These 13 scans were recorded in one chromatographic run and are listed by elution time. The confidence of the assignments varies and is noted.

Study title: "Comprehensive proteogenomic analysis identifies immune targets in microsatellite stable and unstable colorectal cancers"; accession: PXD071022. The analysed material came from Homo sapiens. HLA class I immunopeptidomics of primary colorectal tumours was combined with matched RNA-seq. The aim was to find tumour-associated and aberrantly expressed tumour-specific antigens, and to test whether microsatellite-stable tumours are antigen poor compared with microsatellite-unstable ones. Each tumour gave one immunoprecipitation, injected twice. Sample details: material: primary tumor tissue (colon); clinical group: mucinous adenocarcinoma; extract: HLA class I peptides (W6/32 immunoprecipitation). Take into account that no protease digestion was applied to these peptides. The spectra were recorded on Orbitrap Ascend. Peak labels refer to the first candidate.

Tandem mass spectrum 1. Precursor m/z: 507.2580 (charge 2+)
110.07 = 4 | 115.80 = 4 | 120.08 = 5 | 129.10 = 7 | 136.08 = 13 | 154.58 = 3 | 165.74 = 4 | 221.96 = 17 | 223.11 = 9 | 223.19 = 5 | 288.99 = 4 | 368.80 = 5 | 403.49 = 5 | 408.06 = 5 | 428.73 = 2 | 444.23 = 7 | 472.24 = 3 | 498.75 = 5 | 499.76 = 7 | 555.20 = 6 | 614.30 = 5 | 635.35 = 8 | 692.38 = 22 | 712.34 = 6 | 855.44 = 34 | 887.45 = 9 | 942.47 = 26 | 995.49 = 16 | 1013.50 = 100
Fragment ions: [(635.35, "y5"), (692.38, "y6 +G"), (855.44, "y7 +Y"), (942.47, "y8 +S"), (498.75, "prec-NH3^2+"), (1013.50, "prec"), (136.08, "Y immonium")]
First choice: ASYGPYTRV (confidence 0.65) / ASYGKKTQM (confidence 0.25)
More than one peptide fits the precursor and some of the fragments.

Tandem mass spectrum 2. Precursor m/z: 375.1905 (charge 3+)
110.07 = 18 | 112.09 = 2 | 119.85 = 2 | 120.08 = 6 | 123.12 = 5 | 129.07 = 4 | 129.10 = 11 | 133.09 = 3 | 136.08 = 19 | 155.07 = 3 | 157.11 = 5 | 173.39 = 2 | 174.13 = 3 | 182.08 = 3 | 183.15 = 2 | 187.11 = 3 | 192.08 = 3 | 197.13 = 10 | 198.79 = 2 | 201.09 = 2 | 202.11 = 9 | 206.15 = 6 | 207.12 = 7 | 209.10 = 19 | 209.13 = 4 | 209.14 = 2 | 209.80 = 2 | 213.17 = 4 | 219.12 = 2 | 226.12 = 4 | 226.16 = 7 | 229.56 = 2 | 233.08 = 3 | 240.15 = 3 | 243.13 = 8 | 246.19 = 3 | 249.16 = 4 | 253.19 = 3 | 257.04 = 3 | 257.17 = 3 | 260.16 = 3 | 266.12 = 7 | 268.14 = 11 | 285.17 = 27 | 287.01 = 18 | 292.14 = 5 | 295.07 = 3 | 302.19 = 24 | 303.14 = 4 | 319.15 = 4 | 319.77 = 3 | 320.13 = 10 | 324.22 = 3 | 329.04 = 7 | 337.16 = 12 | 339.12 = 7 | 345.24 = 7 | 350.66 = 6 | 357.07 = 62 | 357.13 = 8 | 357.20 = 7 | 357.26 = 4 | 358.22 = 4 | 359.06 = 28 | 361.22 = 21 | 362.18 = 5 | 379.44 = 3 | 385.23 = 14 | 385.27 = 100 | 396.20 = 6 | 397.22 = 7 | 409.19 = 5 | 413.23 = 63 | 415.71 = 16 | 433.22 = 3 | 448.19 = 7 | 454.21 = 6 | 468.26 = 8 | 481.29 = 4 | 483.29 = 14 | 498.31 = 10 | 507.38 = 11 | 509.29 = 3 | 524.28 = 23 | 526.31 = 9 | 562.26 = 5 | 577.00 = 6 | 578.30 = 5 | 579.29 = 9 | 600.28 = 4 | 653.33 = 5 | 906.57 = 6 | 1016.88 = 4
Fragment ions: [(361.22, "y3 +RSV"), (524.28, "y4 +Y"), (653.33, "y5 +E"), (226.16, "b2 +KP"), (357.20, "b3 +M"), (600.28, "b5 +NE"), (187.11, "y2-H2O"), (209.13, "b2-NH3"), (454.21, "b4-NH3"), (112.09, "R-NH3 immonium"), (136.08, "Y immonium")]
First choice: KPMNEYRSV (confidence 0.90)
Mass error: +0.4 ppm
Likely co-fragmented peptide: RQQLQAHQL [z=3] - y2 260.16, b2 285.17, y3 397.22, b3 413.23, y4 468.26, b4 526.31

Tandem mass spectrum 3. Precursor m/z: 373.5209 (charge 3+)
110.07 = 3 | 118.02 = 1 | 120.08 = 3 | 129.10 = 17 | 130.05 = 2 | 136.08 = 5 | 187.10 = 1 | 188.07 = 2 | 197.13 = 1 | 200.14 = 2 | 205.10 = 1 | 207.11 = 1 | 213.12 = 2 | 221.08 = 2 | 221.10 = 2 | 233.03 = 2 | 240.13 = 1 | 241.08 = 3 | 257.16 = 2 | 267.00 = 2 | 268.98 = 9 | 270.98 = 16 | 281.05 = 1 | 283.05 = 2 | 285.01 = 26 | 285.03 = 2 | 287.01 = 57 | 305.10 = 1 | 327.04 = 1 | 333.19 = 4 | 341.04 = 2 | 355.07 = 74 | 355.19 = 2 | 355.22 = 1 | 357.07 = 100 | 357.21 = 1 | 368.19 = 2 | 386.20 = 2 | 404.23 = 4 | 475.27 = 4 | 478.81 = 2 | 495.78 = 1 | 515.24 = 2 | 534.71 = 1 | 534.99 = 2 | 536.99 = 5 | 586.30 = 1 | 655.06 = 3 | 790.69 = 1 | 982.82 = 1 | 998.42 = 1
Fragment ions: [(205.10, "y1 +W"), (333.19, "y2 +K"), (404.23, "y3 +A"), (475.27, "y4 +A"), (257.16, "b2 +KQ"), (386.20, "b3 +E"), (515.24, "b4 +E"), (586.30, "y5-H2O"), (240.13, "b2-NH3"), (120.08, "b2-H2O^2+"), (368.19, "b3-H2O")]
First choice: KQEEEAAKW (confidence 0.90)
Mass error: +0.4 ppm

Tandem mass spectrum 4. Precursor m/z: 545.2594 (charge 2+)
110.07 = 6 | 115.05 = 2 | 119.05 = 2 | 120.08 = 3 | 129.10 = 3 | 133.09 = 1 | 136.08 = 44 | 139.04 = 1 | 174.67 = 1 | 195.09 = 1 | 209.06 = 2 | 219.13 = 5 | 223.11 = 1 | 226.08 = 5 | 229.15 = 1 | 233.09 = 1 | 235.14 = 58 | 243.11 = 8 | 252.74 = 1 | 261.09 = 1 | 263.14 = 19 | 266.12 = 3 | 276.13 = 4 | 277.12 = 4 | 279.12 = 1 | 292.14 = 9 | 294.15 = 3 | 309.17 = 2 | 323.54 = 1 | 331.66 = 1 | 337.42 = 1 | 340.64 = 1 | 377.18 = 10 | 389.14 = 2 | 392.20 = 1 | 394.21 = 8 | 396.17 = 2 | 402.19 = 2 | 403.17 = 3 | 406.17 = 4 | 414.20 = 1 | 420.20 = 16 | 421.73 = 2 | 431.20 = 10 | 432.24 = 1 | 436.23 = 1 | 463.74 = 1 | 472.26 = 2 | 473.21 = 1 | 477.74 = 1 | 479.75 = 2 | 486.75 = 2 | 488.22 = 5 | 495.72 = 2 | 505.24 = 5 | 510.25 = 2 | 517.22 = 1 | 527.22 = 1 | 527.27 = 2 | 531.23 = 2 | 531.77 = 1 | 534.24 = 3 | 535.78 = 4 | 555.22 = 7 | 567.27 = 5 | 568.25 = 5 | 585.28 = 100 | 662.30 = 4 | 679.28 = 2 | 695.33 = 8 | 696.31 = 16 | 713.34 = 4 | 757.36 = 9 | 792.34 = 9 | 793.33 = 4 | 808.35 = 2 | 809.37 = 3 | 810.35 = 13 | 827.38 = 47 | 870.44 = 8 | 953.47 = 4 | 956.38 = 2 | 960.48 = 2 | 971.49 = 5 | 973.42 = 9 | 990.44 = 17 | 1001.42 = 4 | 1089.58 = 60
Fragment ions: [(294.15, "y2 +QF"), (431.20, "y3 +H"), (488.22, "y4 +G"), (585.28, "y5 +P"), (713.34, "y6 +Q"), (827.38, "y7 +N"), (414.20, "y7^2+"), (990.44, "y8 +Y"), (495.72, "y8^2+"), (263.14, "b2 +VY"), (377.18, "b3 +N"), (505.24, "b4 +Q"), (276.13, "y2-H2O"), (277.12, "y2-NH3"), (568.25, "y5-NH3"), (696.31, "y6-NH3"), (810.35, "y7-NH3"), (973.42, "y8-NH3"), (235.14, "a2"), (195.09, "internal GH"), (243.11, "internal NQ"), (266.12, "internal HQ"), (292.14, "internal PGH"), (406.17, "internal YNQ"), (420.20, "internal QPGH"), (110.07, "H immonium"), (120.08, "F immonium"), (136.08, "Y immonium")]
First choice: VYNQPGHQF (confidence 0.99)
Mass error: +0.3 ppm

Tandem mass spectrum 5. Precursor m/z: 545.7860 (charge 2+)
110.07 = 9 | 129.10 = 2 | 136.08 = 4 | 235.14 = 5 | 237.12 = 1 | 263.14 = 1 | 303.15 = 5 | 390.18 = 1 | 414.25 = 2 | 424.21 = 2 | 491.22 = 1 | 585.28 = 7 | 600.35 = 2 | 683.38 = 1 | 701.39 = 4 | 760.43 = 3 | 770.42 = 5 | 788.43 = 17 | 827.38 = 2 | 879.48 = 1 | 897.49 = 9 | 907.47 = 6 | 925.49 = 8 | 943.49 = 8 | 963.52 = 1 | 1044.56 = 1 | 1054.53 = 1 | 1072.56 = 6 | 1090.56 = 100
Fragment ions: [(303.15, "y2 +HF"), (390.18, "y3 +S"), (491.22, "y4 +T"), (600.35, "b5"), (701.39, "b6 +T"), (788.43, "b7 +S"), (925.49, "b8 +H"), (683.38, "b6-H2O"), (770.42, "b7-H2O"), (907.47, "b8-H2O"), (760.43, "a7"), (897.49, "a8"), (1090.56, "prec"), (110.07, "H immonium")]
First choice: RQTTITSHF (confidence 0.98)
Mass error: +0.7 ppm

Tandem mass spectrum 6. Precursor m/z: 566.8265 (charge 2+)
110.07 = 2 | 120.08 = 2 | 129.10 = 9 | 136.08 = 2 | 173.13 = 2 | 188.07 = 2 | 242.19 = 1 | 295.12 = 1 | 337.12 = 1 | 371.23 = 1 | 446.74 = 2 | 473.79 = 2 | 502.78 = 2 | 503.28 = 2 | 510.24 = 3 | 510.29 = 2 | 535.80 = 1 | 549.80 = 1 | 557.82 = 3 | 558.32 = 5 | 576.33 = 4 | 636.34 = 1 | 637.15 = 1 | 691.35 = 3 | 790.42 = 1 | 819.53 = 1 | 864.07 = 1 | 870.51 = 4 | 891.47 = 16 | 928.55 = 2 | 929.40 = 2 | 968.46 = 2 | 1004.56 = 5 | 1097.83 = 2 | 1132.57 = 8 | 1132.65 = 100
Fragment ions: [(576.33, "y4"), (691.35, "y5 +D"), (790.42, "y6 +V"), (891.47, "y7 +T"), (1004.56, "y8 +L"), (502.78, "y8^2+"), (242.19, "b2 +KL"), (557.82, "prec-H2O^2+"), (1132.65, "prec")]
First choice: KLTVDKSRW (confidence 0.99)
Mass error: -1.4 ppm

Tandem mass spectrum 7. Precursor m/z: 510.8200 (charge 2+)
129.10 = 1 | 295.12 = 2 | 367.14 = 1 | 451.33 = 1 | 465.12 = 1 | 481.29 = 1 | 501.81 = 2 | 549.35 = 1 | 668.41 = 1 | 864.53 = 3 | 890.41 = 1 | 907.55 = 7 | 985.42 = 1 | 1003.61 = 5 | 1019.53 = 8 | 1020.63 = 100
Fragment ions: [(668.41, "y6"), (864.53, "y8 +PV"), (549.35, "b5"), (501.81, "prec-H2O^2+"), (1020.63, "prec")]
First choice: RPVPVPRSL (confidence 0.90)
Mass error: +1.4 ppm

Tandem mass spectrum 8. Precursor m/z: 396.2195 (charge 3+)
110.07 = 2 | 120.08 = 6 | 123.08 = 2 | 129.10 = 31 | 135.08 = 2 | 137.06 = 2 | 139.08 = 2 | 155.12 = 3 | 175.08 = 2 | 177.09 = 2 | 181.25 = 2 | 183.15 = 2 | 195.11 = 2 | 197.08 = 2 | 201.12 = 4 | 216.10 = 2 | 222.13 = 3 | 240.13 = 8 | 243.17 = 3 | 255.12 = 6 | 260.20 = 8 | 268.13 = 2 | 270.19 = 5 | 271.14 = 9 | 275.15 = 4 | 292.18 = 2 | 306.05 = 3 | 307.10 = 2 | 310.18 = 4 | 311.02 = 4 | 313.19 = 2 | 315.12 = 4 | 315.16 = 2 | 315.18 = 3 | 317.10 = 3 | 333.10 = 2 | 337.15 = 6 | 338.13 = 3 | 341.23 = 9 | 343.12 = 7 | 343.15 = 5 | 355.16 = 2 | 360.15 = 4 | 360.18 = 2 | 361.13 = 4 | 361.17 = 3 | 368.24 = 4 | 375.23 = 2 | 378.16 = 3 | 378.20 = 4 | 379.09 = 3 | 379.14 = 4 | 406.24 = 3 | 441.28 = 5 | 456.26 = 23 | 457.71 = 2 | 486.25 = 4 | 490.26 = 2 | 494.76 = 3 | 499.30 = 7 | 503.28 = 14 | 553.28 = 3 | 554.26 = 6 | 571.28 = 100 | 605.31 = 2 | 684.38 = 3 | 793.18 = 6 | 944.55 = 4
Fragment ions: [(260.20, "y2 +KI"), (503.28, "y4 +NE"), (270.19, "b2 +RL"), (341.23, "b3 +A"), (456.26, "b4 +D"), (571.28, "b5 +D"), (243.17, "y2-NH3"), (486.25, "y4-NH3"), (553.28, "b5-H2O"), (554.26, "b5-NH3")]
First choice: RLADDLNEKI (confidence 0.99)
Mass error: +1.1 ppm

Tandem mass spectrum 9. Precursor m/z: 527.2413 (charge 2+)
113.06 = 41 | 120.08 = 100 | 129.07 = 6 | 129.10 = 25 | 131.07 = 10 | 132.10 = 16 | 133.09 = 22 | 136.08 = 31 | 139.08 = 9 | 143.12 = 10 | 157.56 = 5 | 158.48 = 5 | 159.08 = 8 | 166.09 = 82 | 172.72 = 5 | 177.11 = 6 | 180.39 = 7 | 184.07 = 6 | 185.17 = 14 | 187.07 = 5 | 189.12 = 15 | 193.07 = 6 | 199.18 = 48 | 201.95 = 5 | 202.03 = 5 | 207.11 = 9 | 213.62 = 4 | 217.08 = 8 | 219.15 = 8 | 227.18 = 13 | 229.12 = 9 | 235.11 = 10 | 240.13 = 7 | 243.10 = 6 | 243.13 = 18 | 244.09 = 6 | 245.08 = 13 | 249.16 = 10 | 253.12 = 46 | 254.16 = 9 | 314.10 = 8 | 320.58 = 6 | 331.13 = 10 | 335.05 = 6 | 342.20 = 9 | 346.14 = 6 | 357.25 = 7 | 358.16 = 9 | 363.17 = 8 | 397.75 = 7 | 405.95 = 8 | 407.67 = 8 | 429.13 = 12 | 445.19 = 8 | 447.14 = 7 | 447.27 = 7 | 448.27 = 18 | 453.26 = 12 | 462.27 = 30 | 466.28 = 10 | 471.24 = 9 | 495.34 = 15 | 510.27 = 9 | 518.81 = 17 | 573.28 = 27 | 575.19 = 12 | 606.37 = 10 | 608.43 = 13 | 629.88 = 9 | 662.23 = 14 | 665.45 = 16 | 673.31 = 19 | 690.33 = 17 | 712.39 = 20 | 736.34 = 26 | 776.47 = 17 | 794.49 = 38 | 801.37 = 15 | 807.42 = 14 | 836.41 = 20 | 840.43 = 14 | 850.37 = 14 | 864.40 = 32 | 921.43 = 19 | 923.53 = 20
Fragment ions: [(166.09, "y1 +F"), (253.12, "y2 +S"), (227.18, "b2 +II"), (342.20, "b3 +D"), (471.24, "b4 +E"), (673.31, "b6 +SD"), (801.37, "b7 +Q"), (235.11, "y2-H2O"), (363.17, "y3-H2O"), (199.18, "a2"), (331.13, "internal SDQ"), (358.16, "internal IDE"), (445.19, "internal IDES"), (447.14, "internal DESD"), (120.08, "F immonium")]
First choice: IIDESDQSF (confidence 0.99)
Mass error: +1.7 ppm
Likely co-fragmented peptide: RPKLIGEEL [z=2] - y1 132.10, b2 254.16, b4 495.34, b5 608.43, b6 665.45, b7 794.49, b8 923.53

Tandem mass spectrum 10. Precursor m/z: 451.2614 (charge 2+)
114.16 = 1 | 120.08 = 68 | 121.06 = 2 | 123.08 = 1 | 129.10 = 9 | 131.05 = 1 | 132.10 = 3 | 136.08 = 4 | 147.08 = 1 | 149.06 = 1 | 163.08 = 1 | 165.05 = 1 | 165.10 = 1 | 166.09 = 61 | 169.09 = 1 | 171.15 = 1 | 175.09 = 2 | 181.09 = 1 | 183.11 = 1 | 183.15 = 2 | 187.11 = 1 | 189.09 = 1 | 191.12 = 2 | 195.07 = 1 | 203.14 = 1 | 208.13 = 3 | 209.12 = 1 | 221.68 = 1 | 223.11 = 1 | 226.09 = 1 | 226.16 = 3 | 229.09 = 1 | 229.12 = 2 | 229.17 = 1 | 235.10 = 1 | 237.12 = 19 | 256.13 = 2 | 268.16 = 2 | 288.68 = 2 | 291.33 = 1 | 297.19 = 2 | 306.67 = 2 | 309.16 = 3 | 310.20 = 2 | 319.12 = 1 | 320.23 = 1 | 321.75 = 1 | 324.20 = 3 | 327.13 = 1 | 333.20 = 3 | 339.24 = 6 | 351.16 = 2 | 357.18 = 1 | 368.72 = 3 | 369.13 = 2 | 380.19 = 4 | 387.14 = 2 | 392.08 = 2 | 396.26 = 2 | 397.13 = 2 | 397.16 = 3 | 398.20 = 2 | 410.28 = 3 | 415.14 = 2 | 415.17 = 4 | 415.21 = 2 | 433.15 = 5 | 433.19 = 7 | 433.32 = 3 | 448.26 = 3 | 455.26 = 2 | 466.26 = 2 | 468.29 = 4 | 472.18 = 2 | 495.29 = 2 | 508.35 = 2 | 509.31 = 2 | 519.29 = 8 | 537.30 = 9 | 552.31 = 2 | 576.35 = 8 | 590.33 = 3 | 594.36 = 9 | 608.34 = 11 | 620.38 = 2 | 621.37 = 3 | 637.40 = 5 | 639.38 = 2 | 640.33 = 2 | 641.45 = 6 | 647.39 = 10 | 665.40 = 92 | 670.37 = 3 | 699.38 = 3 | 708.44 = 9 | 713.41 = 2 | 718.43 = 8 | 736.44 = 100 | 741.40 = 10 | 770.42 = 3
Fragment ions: [(166.09, "y1 +F"), (237.12, "y2 +A"), (226.16, "b2 +KP"), (339.24, "b3 +L"), (396.26, "b4 +G"), (594.36, "b6 +PT"), (665.40, "b7 +A"), (333.20, "b7^2+"), (736.44, "b8 +A"), (368.72, "b8^2+"), (576.35, "b6-H2O"), (288.68, "b6-H2O^2+"), (647.39, "b7-H2O"), (324.20, "b7-H2O^2+"), (718.43, "b8-H2O"), (637.40, "a7"), (708.44, "a8"), (256.13, "internal GPT"), (268.16, "internal PLG"), (466.26, "internal PLGPT"), (537.30, "internal PLGPTA"), (120.08, "F immonium")]
First choice: KPLGPTAAF (confidence 0.99)
Mass error: +1.5 ppm

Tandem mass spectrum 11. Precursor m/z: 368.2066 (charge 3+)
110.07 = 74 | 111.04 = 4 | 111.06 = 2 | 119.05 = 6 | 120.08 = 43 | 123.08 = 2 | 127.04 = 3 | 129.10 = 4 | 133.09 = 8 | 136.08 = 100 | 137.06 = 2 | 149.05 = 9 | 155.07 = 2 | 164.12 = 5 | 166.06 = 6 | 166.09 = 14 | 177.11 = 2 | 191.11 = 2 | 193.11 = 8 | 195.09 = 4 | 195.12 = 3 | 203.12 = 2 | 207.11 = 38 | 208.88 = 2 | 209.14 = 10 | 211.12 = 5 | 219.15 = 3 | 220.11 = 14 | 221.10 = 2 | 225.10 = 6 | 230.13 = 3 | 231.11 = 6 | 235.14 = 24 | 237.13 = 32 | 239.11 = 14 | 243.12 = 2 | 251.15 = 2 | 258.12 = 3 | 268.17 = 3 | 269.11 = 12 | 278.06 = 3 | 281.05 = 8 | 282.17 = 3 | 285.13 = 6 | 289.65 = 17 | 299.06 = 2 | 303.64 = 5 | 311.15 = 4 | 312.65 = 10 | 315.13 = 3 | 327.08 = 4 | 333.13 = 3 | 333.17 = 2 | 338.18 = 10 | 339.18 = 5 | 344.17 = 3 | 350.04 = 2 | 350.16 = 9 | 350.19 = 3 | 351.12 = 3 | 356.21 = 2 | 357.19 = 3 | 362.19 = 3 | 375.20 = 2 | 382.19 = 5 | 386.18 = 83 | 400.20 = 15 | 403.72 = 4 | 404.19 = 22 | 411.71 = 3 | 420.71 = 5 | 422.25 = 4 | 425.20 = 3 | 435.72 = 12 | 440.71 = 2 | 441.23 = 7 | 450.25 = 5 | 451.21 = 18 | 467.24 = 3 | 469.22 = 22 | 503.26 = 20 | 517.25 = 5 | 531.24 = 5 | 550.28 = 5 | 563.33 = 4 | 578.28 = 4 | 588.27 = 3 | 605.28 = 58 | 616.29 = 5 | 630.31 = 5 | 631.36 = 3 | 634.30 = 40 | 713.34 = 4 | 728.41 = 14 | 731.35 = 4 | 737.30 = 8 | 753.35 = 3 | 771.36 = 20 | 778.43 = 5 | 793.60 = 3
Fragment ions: [(166.09, "y1 +F"), (503.26, "y4 +SHL"), (631.36, "y5 +K"), (728.41, "y6 +P"), (375.20, "b3 +QFV"), (258.12, "b2-H2O"), (357.19, "b3-H2O"), (403.72, "b7-H2O^2+"), (110.07, "H immonium"), (120.08, "F immonium")]
First choice: QFVPKSHLF (confidence 0.90)
Mass error: +0.8 ppm

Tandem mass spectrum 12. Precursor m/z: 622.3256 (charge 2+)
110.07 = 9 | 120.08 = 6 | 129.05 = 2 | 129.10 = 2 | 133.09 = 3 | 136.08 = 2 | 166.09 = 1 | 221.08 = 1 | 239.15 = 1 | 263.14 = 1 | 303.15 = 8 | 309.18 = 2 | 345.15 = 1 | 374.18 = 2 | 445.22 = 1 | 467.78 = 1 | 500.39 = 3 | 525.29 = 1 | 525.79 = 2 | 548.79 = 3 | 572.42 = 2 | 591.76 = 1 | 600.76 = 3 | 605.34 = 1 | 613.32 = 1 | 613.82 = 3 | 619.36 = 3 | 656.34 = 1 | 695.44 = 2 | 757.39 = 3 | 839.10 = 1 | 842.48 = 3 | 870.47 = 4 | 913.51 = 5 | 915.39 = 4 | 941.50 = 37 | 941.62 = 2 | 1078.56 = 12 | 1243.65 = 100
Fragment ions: [(166.09, "y1 +F"), (303.15, "y2 +H"), (374.18, "y3 +A"), (656.34, "b5"), (757.39, "b6 +T"), (870.47, "b7 +L"), (941.50, "b8 +A"), (1078.56, "b9 +H"), (913.51, "a8"), (613.32, "prec-H2O^2+"), (613.82, "prec-NH3^2+"), (1243.65, "prec"), (110.07, "H immonium"), (120.08, "F immonium")]
First choice: RQIEETLAHF (confidence 0.99)
Mass error: +0.8 ppm

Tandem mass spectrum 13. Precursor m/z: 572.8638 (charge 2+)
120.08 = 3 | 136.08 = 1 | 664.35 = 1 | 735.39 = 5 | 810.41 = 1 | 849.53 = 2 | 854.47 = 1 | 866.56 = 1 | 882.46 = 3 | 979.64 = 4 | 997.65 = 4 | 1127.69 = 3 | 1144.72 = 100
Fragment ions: [(866.56, "b7"), (979.64, "b8 +L"), (849.53, "b7-NH3"), (1144.72, "prec"), (120.08, "F immonium")]
First choice: RVDRIILLF (confidence 0.90)
Mass error: +0.2 ppm